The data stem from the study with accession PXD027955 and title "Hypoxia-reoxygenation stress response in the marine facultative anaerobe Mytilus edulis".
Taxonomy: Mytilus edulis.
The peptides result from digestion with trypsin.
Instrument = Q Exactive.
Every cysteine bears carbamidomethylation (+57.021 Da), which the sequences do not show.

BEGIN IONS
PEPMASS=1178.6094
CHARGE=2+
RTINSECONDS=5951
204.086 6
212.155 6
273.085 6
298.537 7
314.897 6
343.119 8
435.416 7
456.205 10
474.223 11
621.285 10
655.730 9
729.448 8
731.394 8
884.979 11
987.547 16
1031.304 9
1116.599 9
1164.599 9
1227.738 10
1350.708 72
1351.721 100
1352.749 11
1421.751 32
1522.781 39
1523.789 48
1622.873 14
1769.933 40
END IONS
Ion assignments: no ion series assigned
Best match: no reliable match
Precursor neutral mass: 2355.204 Da